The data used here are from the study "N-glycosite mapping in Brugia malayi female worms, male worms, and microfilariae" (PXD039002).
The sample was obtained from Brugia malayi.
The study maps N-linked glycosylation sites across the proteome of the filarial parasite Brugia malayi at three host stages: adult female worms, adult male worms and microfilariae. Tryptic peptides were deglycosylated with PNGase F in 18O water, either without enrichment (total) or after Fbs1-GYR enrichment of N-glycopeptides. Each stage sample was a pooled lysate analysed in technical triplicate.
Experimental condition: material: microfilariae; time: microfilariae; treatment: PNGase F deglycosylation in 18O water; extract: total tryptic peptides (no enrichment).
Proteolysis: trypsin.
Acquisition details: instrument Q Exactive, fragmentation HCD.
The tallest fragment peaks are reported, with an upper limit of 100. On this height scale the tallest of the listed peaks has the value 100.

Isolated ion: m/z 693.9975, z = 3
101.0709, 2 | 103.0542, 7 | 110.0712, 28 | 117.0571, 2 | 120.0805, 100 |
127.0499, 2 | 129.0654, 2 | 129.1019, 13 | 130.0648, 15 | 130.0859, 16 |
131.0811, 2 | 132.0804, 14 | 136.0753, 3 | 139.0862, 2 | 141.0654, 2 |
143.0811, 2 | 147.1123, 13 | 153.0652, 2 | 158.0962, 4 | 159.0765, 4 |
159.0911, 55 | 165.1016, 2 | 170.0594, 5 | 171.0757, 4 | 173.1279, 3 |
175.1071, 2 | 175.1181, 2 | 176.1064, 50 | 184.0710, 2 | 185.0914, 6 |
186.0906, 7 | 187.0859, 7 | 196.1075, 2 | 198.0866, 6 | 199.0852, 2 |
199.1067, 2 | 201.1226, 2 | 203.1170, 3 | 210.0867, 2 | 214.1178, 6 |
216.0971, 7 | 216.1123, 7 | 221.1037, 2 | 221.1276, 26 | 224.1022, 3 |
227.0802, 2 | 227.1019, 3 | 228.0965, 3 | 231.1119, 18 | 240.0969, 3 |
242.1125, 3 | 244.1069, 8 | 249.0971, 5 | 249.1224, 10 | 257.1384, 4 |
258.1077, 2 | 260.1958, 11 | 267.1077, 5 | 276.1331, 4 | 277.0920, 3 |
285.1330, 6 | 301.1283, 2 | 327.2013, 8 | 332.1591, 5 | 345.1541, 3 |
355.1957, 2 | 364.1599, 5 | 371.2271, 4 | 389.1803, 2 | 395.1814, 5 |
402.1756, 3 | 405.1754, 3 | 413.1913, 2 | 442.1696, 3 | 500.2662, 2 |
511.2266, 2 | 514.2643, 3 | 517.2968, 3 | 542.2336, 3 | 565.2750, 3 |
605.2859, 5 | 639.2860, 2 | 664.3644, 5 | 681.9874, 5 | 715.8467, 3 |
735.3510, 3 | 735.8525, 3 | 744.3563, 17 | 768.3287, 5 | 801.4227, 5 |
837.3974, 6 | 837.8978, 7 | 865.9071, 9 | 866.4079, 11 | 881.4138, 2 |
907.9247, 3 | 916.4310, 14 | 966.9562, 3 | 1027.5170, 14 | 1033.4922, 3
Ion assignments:
ion	m/z
y1	147.1123
y2	260.1958
y4	517.2968
y5	664.3644
y6	801.4227
y8	1027.5170
y8^2+	514.2643
y12^2+	715.8467
y13^2+	744.3563
y14^2+	837.3974
y15^2+	865.9071
y16^2+	916.4310
y17^2+	966.9562
b2	249.1224
y1-H2O	129.1019
y1-NH3	130.0859
y3-H2O	371.2271
y4-NH3	500.2662
y13-H2O^2+	735.3510
y16-NH3^2+	907.9247
b2-H2O	231.1119
b3-H2O	332.1591
b4-H2O	389.1803
a2	221.1276
int. TG-CO	131.0811
int. TG-H2O	141.0654
int. TG	159.0765
int. TN-H2O	198.0866
int. TP	199.1067
int. TN	216.0971
int. GW-CO	216.1123
int. PE	227.1019
int. QE-H2O	240.0969
int. GW	244.1069
int. EH-H2O	249.0971
int. HF-CO	257.1384
int. QE	258.1077
int. EH	267.1077
int. FQ	276.1331
int. HF	285.1330
int. GWG	301.1283
int. TGW	345.1541
int. PEH	364.1599
int. TGWG	402.1756
int. FQE	405.1754
int. HFQ	413.1913
int. PEHF	511.2266
int. EHFQ	542.2336
int. PEHFQ	639.2860
int. PEHFQE	768.3287
Q immonium	101.0709
H immonium	110.0712
F immonium	120.0805
W immonium	159.0911
y13-H2O^2+ iso1	735.8525
y14^2+ iso1	837.8978
y15^2+ iso1	866.4079
Top candidate: FTTGWGSTNTPEHFQELK (prob. 0.99)
Modifications: none
Elemental formula: C94H134N24O30
Share of listed intensity explained: 70%
Bond coverage: 12 of 17
From protein: ATP synthase subunit d, mitochondrial (Bma-atp-5, A0A0J9XXH7)
Order not shown by the fragments: S7-T10, P11-E12, Q15-E16